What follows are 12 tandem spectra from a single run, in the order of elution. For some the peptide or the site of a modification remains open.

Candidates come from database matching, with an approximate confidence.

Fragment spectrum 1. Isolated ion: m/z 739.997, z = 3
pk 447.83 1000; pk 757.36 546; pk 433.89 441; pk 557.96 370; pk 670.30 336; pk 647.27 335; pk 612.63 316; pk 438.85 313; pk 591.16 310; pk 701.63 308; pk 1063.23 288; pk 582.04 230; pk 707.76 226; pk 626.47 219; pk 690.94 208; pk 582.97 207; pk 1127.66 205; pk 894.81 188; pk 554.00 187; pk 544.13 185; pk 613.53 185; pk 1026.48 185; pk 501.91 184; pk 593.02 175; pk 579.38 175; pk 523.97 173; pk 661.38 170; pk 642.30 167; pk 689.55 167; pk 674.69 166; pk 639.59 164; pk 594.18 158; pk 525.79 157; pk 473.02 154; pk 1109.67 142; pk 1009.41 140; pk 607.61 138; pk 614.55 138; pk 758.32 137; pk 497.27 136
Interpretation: RSQQGLSHVTSTGSSSS[Phospho]M[Oxidation]ER
Confidence in the match: doubtful
Other candidates: RSQQGLSHVTSTGSSS[Phospho]SM[Oxidation]ER (doubtful); RSQQGLSHVTSTGSS[Phospho]SSM[Oxidation]ER (doubtful); RSQQGLSHVTSTGS[Phospho]SSSM[Oxidation]ER (doubtful)
Identified fragments for the leading candidate:
pk 447.83 1000 = b_8++; pk 757.36 546 = b_7 or b_15++; pk 433.89 441 = ?; pk 557.96 370 = ?; pk 670.30 336 = b_6 or b_13++; pk 647.27 335 = ?; pk 612.63 316 = ?; pk 438.85 313 = ?; pk 591.16 310 = b_11++; pk 701.63 308 = ?; pk 1063.23 288 = ?; pk 582.04 230 = ?; pk 707.76 226 = prec-H3PO4+++; pk 626.47 219 = ?; pk 690.94 208 = ?; pk 582.97 207 = ?; pk 1127.66 205 = ?; pk 894.81 188 = ?; pk 554.00 187 = ?; pk 544.13 185 = ?; pk 613.53 185 = ?; pk 1026.48 185 = y_10-H3PO4; pk 501.91 184 = ?; pk 593.02 175 = ?; pk 579.38 175 = ?; pk 523.97 173 = ?; pk 661.38 170 = b_13-H2O++; pk 642.30 167 = b_12++ or a_6; pk 689.55 167 = ?; pk 674.69 166 = ?; pk 639.59 164 = ?; pk 594.18 158 = ?; pk 525.79 157 = ?; pk 473.02 154 = ?; pk 1109.67 142 = ?; pk 1009.41 140 = ?; pk 607.61 138 = ?; pk 614.55 138 = ?; pk 758.32 137 = ?; pk 497.27 136 = b_9++

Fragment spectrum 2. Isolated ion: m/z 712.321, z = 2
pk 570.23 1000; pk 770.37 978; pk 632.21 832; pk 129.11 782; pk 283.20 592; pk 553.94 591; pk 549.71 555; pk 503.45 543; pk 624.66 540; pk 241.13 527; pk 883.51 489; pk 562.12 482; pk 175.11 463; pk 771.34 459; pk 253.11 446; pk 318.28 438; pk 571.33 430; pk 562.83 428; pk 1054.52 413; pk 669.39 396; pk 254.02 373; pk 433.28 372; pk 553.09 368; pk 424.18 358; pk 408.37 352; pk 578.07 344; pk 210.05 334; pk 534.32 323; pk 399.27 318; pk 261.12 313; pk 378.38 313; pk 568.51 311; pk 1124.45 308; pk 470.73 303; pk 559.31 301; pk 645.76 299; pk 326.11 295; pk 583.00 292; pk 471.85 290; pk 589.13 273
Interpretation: T[Phospho]TSGNLTVHDGNK
Confidence in the match: tentative
Other candidates: TT[Phospho]SGNLTVHDGNK (tentative); TTS[Phospho]GNLTVHDGNK (doubtful)
Identified fragments for the leading candidate:
pk 570.23 1000 = y_5; pk 770.37 978 = y_7; pk 632.21 832 = ?; pk 129.11 782 = y_1-H2O; pk 283.20 592 = b_2; pk 553.94 591 = b_10++; pk 549.71 555 = ?; pk 503.45 543 = ?; pk 624.66 540 = ?; pk 241.13 527 = ?; pk 883.51 489 = y_8; pk 562.12 482 = ?; pk 175.11 463 = ?; pk 771.34 459 = y_7 13C; pk 253.11 446 = ?; pk 318.28 438 = y_3; pk 571.33 430 = y_5 13C; pk 562.83 428 = ?; pk 1054.52 413 = y_10; pk 669.39 396 = y_6; pk 254.02 373 = ?; pk 433.28 372 = y_4; pk 553.09 368 = ?; pk 424.18 358 = ?; pk 408.37 352 = ?; pk 578.07 344 = ?; pk 210.05 334 = ?; pk 534.32 323 = ?; pk 399.27 318 = ?; pk 261.12 313 = y_2; pk 378.38 313 = ?; pk 568.51 311 = ?; pk 1124.45 308 = ?; pk 470.73 303 = ?; pk 559.31 301 = ?; pk 645.76 299 = ?; pk 326.11 295 = y_6-H2O++; pk 583.00 292 = ?; pk 471.85 290 = ?; pk 589.13 273 = ?

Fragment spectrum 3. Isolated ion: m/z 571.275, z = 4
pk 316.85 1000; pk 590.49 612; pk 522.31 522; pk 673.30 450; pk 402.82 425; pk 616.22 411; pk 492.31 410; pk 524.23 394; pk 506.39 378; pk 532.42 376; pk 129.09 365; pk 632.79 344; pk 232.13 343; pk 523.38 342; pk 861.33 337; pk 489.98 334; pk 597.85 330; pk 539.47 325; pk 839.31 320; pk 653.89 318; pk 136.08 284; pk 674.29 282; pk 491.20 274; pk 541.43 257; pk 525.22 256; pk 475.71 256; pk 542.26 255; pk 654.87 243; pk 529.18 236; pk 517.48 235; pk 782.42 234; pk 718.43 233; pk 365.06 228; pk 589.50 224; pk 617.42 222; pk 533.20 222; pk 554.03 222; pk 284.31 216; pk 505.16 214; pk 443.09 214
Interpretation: KRSST[Phospho]PQISNIESTGSGGMHK
Confidence in the match: tentative
Other candidates: KRS[Phospho]STPQISNIESTGSGGMHK (doubtful); KRSS[Phospho]TPQISNIESTGSGGMHK (doubtful); KRSSTPQIS[Phospho]NIESTGSGGMHK (doubtful)
Identified fragments for the leading candidate:
pk 316.85 1000 = ?; pk 590.49 612 = b_10++; pk 522.31 522 = ?; pk 673.30 450 = y_7; pk 402.82 425 = ?; pk 616.22 411 = y_6; pk 492.31 410 = ?; pk 524.23 394 = ?; pk 506.39 378 = ?; pk 532.42 376 = ?; pk 129.09 365 = y_1-H2O; pk 632.79 344 = ?; pk 232.13 343 = ?; pk 523.38 342 = ?; pk 861.33 337 = y_9; pk 489.98 334 = b_8++; pk 597.85 330 = b_11-H3PO4++; pk 539.47 325 = ?; pk 839.31 320 = ?; pk 653.89 318 = ?; pk 136.08 284 = ?; pk 674.29 282 = ?; pk 491.20 274 = ?; pk 541.43 257 = b_10-H3PO4++; pk 525.22 256 = ?; pk 475.71 256 = ?; pk 542.26 255 = ?; pk 654.87 243 = ?; pk 529.18 236 = y_5; pk 517.48 235 = ?; pk 782.42 234 = ?; pk 718.43 233 = ?; pk 365.06 228 = ?; pk 589.50 224 = ?; pk 617.42 222 = y_6 13C; pk 533.20 222 = ?; pk 554.03 222 = ?; pk 284.31 216 = y_2; pk 505.16 214 = ?; pk 443.09 214 = ?

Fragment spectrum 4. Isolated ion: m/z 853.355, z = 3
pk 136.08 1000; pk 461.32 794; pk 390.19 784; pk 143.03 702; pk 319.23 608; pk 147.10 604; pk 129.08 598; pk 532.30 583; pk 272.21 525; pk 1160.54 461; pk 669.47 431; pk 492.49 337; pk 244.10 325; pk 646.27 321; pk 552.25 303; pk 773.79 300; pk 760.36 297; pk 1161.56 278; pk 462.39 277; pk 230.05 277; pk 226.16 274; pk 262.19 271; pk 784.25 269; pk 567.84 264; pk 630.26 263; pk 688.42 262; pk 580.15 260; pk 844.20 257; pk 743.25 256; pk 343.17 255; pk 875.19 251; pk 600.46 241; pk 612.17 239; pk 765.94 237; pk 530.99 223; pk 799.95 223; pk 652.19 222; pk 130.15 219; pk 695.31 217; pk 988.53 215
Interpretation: AAEAGETGAATS[Phospho]ATEGDNNNNAAAGDK
Confidence in the match: tentative
Other candidates: AAEAGETGAATSAT[Phospho]EGDNNNNAAAGDK (doubtful); AAEAGETGAAT[Phospho]SATEGDNNNNAAAGDK (doubtful); AAEAGET[Phospho]GAATSATEGDNNNNAAAGDK (doubtful)
Identified fragments for the leading candidate:
pk 136.08 1000 = ?; pk 461.32 794 = y_5; pk 390.19 784 = y_4; pk 143.03 702 = b_2; pk 319.23 608 = y_3; pk 147.10 604 = y_1; pk 129.08 598 = y_1-H2O; pk 532.30 583 = y_6; pk 272.21 525 = b_3; pk 1160.54 461 = y_12; pk 669.47 431 = ?; pk 492.49 337 = ?; pk 244.10 325 = a_3; pk 646.27 321 = y_7; pk 552.25 303 = y_11++; pk 773.79 300 = ?; pk 760.36 297 = y_8; pk 1161.56 278 = y_12 13C; pk 462.39 277 = y_5 13C; pk 230.05 277 = ?; pk 226.16 274 = ?; pk 262.19 271 = y_2; pk 784.25 269 = ?; pk 567.84 264 = ?; pk 630.26 263 = b_7; pk 688.42 262 = ?; pk 580.15 260 = ?; pk 844.20 257 = ?; pk 743.25 256 = y_8-NH3; pk 343.17 255 = b_4; pk 875.19 251 = ?; pk 600.46 241 = ?; pk 612.17 239 = ?; pk 765.94 237 = y_16-H3PO4++; pk 530.99 223 = ?; pk 799.95 223 = ?; pk 652.19 222 = ?; pk 130.15 219 = ?; pk 695.31 217 = ?; pk 988.53 215 = y_10

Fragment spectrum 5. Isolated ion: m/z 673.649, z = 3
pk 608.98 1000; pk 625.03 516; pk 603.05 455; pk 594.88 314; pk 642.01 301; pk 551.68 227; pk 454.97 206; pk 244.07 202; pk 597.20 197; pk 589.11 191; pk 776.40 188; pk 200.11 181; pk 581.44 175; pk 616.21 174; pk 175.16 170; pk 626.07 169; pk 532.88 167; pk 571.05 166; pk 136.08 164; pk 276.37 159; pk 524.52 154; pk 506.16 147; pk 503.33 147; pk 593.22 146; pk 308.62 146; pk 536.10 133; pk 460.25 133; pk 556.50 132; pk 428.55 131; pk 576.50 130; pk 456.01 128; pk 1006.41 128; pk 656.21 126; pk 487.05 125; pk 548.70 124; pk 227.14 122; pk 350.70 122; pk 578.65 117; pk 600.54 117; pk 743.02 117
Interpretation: RVSGSTAGDSSIASS[Phospho]SSNLR
Confidence in the match: doubtful
Other candidates: RVSGSTAGDSSIASSSS[Phospho]NLR (doubtful); RVSGSTAGDSSIASSS[Phospho]SNLR (doubtful); RVSGSTAGDSSIAS[Phospho]SSSNLR (doubtful)
Identified fragments for the leading candidate:
pk 608.98 1000 = ?; pk 625.03 516 = ?; pk 603.05 455 = ?; pk 594.88 314 = y_11++; pk 642.01 301 = ?; pk 551.68 227 = ?; pk 454.97 206 = ?; pk 244.07 202 = b_5++; pk 597.20 197 = ?; pk 589.11 191 = ?; pk 776.40 188 = ?; pk 200.11 181 = ?; pk 581.44 175 = ?; pk 616.21 174 = ?; pk 175.16 170 = y_1; pk 626.07 169 = ?; pk 532.88 167 = ?; pk 571.05 166 = ?; pk 136.08 164 = ?; pk 276.37 159 = ?; pk 524.52 154 = ?; pk 506.16 147 = ?; pk 503.33 147 = b_11++; pk 593.22 146 = ?; pk 308.62 146 = ?; pk 536.10 133 = ?; pk 460.25 133 = ?; pk 556.50 132 = ?; pk 428.55 131 = ?; pk 576.50 130 = y_5; pk 456.01 128 = ?; pk 1006.41 128 = ?; pk 656.21 126 = ?; pk 487.05 125 = ?; pk 548.70 124 = ?; pk 227.14 122 = ?; pk 350.70 122 = ?; pk 578.65 117 = ?; pk 600.54 117 = ?; pk 743.02 117 = ?

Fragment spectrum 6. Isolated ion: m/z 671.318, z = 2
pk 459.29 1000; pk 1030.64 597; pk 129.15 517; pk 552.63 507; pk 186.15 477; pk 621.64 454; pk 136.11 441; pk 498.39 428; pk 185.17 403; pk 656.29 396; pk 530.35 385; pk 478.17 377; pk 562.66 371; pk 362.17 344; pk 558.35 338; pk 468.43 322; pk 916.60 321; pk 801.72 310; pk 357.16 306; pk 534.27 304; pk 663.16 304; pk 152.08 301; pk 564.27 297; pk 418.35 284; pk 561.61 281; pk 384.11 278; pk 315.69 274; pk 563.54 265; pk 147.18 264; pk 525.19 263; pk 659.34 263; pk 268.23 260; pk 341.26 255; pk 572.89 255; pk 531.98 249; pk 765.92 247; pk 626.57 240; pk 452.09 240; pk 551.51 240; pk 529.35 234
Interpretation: NVNS[Phospho]STTVVNAR
Confidence in the match: tentative
Other candidates: NVNSS[Phospho]TTVVNAR (doubtful); NVNSST[Phospho]TVVNAR (doubtful)
Identified fragments for the leading candidate:
pk 459.29 1000 = y_4; pk 1030.64 597 = y_10-H3PO4; pk 129.15 517 = ?; pk 552.63 507 = ?; pk 186.15 477 = a_2; pk 621.64 454 = ?; pk 136.11 441 = ?; pk 498.39 428 = ?; pk 185.17 403 = ?; pk 656.29 396 = ?; pk 530.35 385 = ?; pk 478.17 377 = b_4-NH3; pk 562.66 371 = ?; pk 362.17 344 = ?; pk 558.35 338 = y_5; pk 468.43 322 = ?; pk 916.60 321 = y_9-H3PO4; pk 801.72 310 = ?; pk 357.16 306 = ?; pk 534.27 304 = ?; pk 663.16 304 = prec-NH3++; pk 152.08 301 = ?; pk 564.27 297 = b_5-H2O; pk 418.35 284 = ?; pk 561.61 281 = ?; pk 384.11 278 = ?; pk 315.69 274 = ?; pk 563.54 265 = ?; pk 147.18 264 = ?; pk 525.19 263 = ?; pk 659.34 263 = y_6; pk 268.23 260 = ?; pk 341.26 255 = ?; pk 572.89 255 = ?; pk 531.98 249 = ?; pk 765.92 247 = ?; pk 626.57 240 = ?; pk 452.09 240 = ?; pk 551.51 240 = ?; pk 529.35 234 = ?

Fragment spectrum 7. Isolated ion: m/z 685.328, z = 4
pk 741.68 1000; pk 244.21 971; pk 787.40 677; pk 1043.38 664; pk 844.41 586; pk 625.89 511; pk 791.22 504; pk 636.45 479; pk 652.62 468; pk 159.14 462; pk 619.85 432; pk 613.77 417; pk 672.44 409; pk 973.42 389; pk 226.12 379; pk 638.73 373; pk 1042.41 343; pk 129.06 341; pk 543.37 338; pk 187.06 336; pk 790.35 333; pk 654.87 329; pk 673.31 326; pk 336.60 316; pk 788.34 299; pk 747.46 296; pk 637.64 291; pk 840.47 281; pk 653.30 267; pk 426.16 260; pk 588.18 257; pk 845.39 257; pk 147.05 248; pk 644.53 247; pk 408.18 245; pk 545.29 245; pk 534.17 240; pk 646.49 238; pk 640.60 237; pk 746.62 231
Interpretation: RANSNEDGESVSSIQES[Phospho]PKISAQPK
Confidence in the match: leaning
Other candidates: RANSNEDGESVSSIQESPKIS[Phospho]AQPK (doubtful)
Identified fragments for the leading candidate:
pk 741.68 1000 = y_14-H3PO4++; pk 244.21 971 = y_2; pk 787.40 677 = b_7; pk 1043.38 664 = ?; pk 844.41 586 = b_8; pk 625.89 511 = ?; pk 791.22 504 = ?; pk 636.45 479 = ?; pk 652.62 468 = ?; pk 159.14 462 = ?; pk 619.85 432 = ?; pk 613.77 417 = ?; pk 672.44 409 = b_6; pk 973.42 389 = b_9; pk 226.12 379 = y_2-H2O; pk 638.73 373 = ?; pk 1042.41 343 = ?; pk 129.06 341 = y_1-H2O or a_1; pk 543.37 338 = b_5; pk 187.06 336 = ?; pk 790.35 333 = y_14++; pk 654.87 329 = ?; pk 673.31 326 = ?; pk 336.60 316 = ?; pk 788.34 299 = b_7 13C; pk 747.46 296 = ?; pk 637.64 291 = ?; pk 840.47 281 = ?; pk 653.30 267 = ?; pk 426.16 260 = ?; pk 588.18 257 = ?; pk 845.39 257 = b_8 13C; pk 147.05 248 = y_1; pk 644.53 247 = ?; pk 408.18 245 = ?; pk 545.29 245 = ?; pk 534.17 240 = y_10-H3PO4++; pk 646.49 238 = ?; pk 640.60 237 = ?; pk 746.62 231 = ?

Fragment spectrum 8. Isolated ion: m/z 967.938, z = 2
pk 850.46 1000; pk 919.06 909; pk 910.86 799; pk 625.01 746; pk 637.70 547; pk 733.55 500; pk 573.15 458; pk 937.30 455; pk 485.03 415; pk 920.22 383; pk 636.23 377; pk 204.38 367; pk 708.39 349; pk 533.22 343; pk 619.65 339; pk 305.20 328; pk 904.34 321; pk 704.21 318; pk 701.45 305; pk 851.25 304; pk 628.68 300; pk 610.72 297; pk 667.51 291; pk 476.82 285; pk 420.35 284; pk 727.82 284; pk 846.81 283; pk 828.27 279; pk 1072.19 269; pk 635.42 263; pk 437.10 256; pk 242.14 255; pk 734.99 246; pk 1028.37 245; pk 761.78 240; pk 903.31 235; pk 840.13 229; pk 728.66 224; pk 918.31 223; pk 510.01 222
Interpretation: RVNDSYDS[Phospho]PLSGTASTGK
Confidence in the match: tentative
Other candidates: RVNDSYDSPLSGTAS[Phospho]TGK (doubtful); RVNDSYDSPLSGT[Phospho]ASTGK (doubtful); RVNDSYDSPLS[Phospho]GTASTGK (doubtful)
Identified fragments for the leading candidate:
pk 850.46 1000 = b_7; pk 919.06 909 = prec-H3PO4++; pk 910.86 799 = ?; pk 625.01 746 = ?; pk 637.70 547 = b_12-H3PO4++; pk 733.55 500 = ?; pk 573.15 458 = ?; pk 937.30 455 = ?; pk 485.03 415 = b_4; pk 920.22 383 = ?; pk 636.23 377 = ?; pk 204.38 367 = y_2; pk 708.39 349 = y_8; pk 533.22 343 = ?; pk 619.65 339 = ?; pk 305.20 328 = y_3; pk 904.34 321 = ?; pk 704.21 318 = ?; pk 701.45 305 = ?; pk 851.25 304 = ?; pk 628.68 300 = ?; pk 610.72 297 = ?; pk 667.51 291 = ?; pk 476.82 285 = ?; pk 420.35 284 = ?; pk 727.82 284 = ?; pk 846.81 283 = ?; pk 828.27 279 = ?; pk 1072.19 269 = ?; pk 635.42 263 = ?; pk 437.10 256 = ?; pk 242.14 255 = ?; pk 734.99 246 = ?; pk 1028.37 245 = ?; pk 761.78 240 = ?; pk 903.31 235 = ?; pk 840.13 229 = ?; pk 728.66 224 = ?; pk 918.31 223 = y_10; pk 510.01 222 = ?

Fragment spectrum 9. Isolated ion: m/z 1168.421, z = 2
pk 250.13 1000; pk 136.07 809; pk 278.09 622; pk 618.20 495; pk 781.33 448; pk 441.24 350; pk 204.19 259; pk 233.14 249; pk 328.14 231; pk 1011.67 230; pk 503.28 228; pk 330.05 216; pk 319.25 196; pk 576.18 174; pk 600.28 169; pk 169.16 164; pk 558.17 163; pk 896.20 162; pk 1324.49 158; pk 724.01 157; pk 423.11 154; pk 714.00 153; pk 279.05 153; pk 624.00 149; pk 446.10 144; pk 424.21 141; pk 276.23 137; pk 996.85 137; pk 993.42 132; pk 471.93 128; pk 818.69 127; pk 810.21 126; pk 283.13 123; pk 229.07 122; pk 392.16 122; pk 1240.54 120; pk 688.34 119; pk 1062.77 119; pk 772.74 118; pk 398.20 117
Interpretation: NYYNNVETNDDDYDS[Phospho]DDGK
Confidence in the match: confident
Mods: phosphorylation on S15
Share of listed intensity explained: 55%
Cleavages seen: 4 of 18
Identified fragments:
pk 250.13 1000 = a_2; pk 136.07 809 = imm Y; pk 278.09 622 = b_2; pk 618.20 495 = y_6-H3PO4; pk 781.33 448 = y_7-H3PO4; pk 441.24 350 = b_3; pk 204.19 259 = y_2; pk 233.14 249 = ?; pk 328.14 231 = ?; pk 1011.67 230 = ?; pk 503.28 228 = y_5-H3PO4; pk 330.05 216 = ?; pk 319.25 196 = y_3; pk 576.18 174 = ?; pk 600.28 169 = ?; pk 169.16 164 = ?; pk 558.17 163 = ?; pk 896.20 162 = y_8-H3PO4; pk 1324.49 158 = b_11-H2O; pk 724.01 157 = ?; pk 423.11 154 = b_3-H2O; pk 714.00 153 = ?; pk 279.05 153 = ?; pk 624.00 149 = ?; pk 446.10 144 = ?; pk 424.21 141 = ?; pk 276.23 137 = ?; pk 996.85 137 = ?; pk 993.42 132 = ?; pk 471.93 128 = ?; pk 818.69 127 = ?; pk 810.21 126 = ?; pk 283.13 123 = ?; pk 229.07 122 = ?; pk 392.16 122 = ?; pk 1240.54 120 = y_11-H3PO4; pk 688.34 119 = ?; pk 1062.77 119 = ?; pk 772.74 118 = ?; pk 398.20 117 = ?

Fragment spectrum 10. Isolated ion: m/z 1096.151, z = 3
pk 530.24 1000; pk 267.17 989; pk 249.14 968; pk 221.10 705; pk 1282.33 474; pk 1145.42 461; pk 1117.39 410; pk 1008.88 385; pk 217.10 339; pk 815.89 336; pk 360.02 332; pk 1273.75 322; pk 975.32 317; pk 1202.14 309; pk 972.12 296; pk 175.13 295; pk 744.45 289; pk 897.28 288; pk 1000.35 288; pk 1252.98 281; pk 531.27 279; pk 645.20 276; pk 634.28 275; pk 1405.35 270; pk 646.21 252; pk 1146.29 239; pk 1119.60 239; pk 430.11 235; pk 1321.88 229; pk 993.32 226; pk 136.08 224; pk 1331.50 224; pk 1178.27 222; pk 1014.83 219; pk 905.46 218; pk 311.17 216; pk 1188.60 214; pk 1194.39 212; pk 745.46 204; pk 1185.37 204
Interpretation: EHPFDC[Carbamidomethyl]NGPTQIYRSES[Phospho]TEVDVDGNAIR
Confidence in the match: tentative
Other candidates: EHPFDC[Carbamidomethyl]NGPTQIYRS[Phospho]ESTEVDVDGNAIR (doubtful); EHPFDC[Carbamidomethyl]NGPT[Phospho]QIYRSESTEVDVDGNAIR (doubtful); EHPFDC[Carbamidomethyl]NGPTQIYRSEST[Phospho]EVDVDGNAIR (doubtful)
Identified fragments for the leading candidate:
pk 530.24 1000 = y_5; pk 267.17 989 = b_2; pk 249.14 968 = b_2-H2O; pk 221.10 705 = ?; pk 1282.33 474 = y_23-H3PO4++; pk 1145.42 461 = y_21-H3PO4++; pk 1117.39 410 = y_19++; pk 1008.88 385 = ?; pk 217.10 339 = ?; pk 815.89 336 = b_21-H3PO4+++ or y_15-H3PO4++; pk 360.02 332 = ?; pk 1273.75 322 = ?; pk 975.32 317 = y_25+++; pk 1202.14 309 = y_22-H3PO4++; pk 972.12 296 = ?; pk 175.13 295 = y_1; pk 744.45 289 = y_7; pk 897.28 288 = y_16-H3PO4++; pk 1000.35 288 = ?; pk 1252.98 281 = ?; pk 531.27 279 = y_5 13C; pk 645.20 276 = y_6; pk 634.28 275 = ?; pk 1405.35 270 = ?; pk 646.21 252 = ?; pk 1146.29 239 = ?; pk 1119.60 239 = ?; pk 430.11 235 = y_8++; pk 1321.88 229 = b_22++; pk 993.32 226 = ?; pk 136.08 224 = imm Y; pk 1331.50 224 = y_23++; pk 1178.27 222 = ?; pk 1014.83 219 = ?; pk 905.46 218 = ?; pk 311.17 216 = ?; pk 1188.60 214 = y_11; pk 1194.39 212 = y_21++; pk 745.46 204 = ?; pk 1185.37 204 = ?

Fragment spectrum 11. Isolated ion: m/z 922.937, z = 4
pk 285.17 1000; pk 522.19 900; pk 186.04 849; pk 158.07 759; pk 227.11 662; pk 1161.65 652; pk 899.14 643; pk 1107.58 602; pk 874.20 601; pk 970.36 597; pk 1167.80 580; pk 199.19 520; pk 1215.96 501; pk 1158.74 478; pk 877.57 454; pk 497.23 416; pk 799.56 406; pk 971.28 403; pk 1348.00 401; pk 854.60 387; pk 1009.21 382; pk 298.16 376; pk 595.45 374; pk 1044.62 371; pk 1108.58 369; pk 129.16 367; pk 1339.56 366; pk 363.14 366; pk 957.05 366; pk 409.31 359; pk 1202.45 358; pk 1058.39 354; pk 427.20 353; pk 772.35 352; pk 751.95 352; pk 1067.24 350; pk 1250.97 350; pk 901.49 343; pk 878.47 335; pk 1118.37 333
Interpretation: NAVSTKPTPPPAPEASAES[Phospho]GLSSKVHS[Phospho]YTDLAYR
Confidence in the match: doubtful
Other candidates: NAVSTKPTPPPAPEASAESGLS[Phospho]SKVHS[Phospho]YTDLAYR (doubtful); NAVSTKPTPPPAPEASAESGLSS[Phospho]KVHS[Phospho]YTDLAYR (doubtful); NAVSTKPTPPPAPEAS[Phospho]AESGLSSKVHS[Phospho]YTDLAYR (doubtful)
Identified fragments for the leading candidate:
pk 285.17 1000 = b_3; pk 522.19 900 = y_4; pk 186.04 849 = b_2; pk 158.07 759 = a_2; pk 227.11 662 = ?; pk 1161.65 652 = b_12; pk 899.14 643 = ?; pk 1107.58 602 = y_9-H3PO4; pk 874.20 601 = ?; pk 970.36 597 = ?; pk 1167.80 580 = ?; pk 199.19 520 = ?; pk 1215.96 501 = y_21++; pk 1158.74 478 = ?; pk 877.57 454 = ?; pk 497.23 416 = b_10++; pk 799.56 406 = b_8; pk 971.28 403 = ?; pk 1348.00 401 = ?; pk 854.60 387 = ?; pk 1009.21 382 = ?; pk 298.16 376 = ?; pk 595.45 374 = ?; pk 1044.62 371 = ?; pk 1108.58 369 = y_9-H3PO4 13C; pk 129.16 367 = ?; pk 1339.56 366 = ?; pk 363.14 366 = ?; pk 957.05 366 = b_19++; pk 409.31 359 = y_3; pk 1202.45 358 = ?; pk 1058.39 354 = ?; pk 427.20 353 = ?; pk 772.35 352 = ?; pk 751.95 352 = ?; pk 1067.24 350 = ?; pk 1250.97 350 = ?; pk 901.49 343 = y_7; pk 878.47 335 = ?; pk 1118.37 333 = ?

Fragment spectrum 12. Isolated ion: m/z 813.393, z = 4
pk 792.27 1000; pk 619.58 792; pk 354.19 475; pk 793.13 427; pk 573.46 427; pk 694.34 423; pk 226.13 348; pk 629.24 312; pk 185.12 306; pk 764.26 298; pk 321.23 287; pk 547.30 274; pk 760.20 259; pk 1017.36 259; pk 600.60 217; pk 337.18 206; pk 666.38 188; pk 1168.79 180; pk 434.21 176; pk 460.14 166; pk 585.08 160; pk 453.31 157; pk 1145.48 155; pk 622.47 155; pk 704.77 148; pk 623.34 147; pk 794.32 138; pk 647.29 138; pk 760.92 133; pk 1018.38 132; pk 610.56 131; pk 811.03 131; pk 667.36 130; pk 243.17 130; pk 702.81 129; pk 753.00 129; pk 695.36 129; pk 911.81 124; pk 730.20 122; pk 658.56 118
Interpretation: RS[Phospho]SFAYPQQVAITTTPSS[Phospho]PNSSHVLLSSK
Confidence in the match: tentative
Other candidates: RSS[Phospho]FAYPQQVAITTTPSS[Phospho]PNSSHVLLSSK (doubtful); RS[Phospho]SFAYPQQVAITTTPS[Phospho]SPNSSHVLLSSK (doubtful)
Identified fragments for the leading candidate:
pk 792.27 1000 = b_6; pk 619.58 792 = y_12-H3PO4++; pk 354.19 475 = ?; pk 793.13 427 = b_6 13C; pk 573.46 427 = b_9++; pk 694.34 423 = b_6-H3PO4; pk 226.13 348 = b_2-H3PO4; pk 629.24 312 = b_5; pk 185.12 306 = ?; pk 764.26 298 = a_6; pk 321.23 287 = y_3; pk 547.30 274 = y_5; pk 760.20 259 = y_14++; pk 1017.36 259 = b_8; pk 600.60 217 = ?; pk 337.18 206 = ?; pk 666.38 188 = ?; pk 1168.79 180 = ?; pk 434.21 176 = y_4; pk 460.14 166 = b_4-H3PO4 or b_8-H3PO4++; pk 585.08 160 = y_11++; pk 453.31 157 = ?; pk 1145.48 155 = b_9; pk 622.47 155 = ?; pk 704.77 148 = ?; pk 623.34 147 = ?; pk 794.32 138 = ?; pk 647.29 138 = ?; pk 760.92 133 = ?; pk 1018.38 132 = b_8 13C; pk 610.56 131 = ?; pk 811.03 131 = y_15++; pk 667.36 130 = ?; pk 243.17 130 = ?; pk 702.81 129 = y_20+++ or y_13-H2O++; pk 753.00 129 = ?; pk 695.36 129 = b_6-H3PO4 13C; pk 911.81 124 = y_17++; pk 730.20 122 = ?; pk 658.56 118 = b_11++

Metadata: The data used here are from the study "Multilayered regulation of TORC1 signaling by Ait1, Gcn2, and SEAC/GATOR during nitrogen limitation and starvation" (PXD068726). In terms of species, the sample is from Saccharomyces cerevisiae. The study examines how the TORC1 regulators Ait1, Gcn2 and SEAC/GATOR tune TORC1 signalling in budding yeast as cells shift from glutamine to proline medium and then to complete nitrogen starvation. Phosphoproteomics, with total protein measured from the enrichment flow-through, is compared across mutant strains and nitrogen conditions. The sample was digested using trypsin. Mass spectrometer used: Orbitrap Fusion Lumos. The fragment scans are low resolution (about ±0.5 m/z).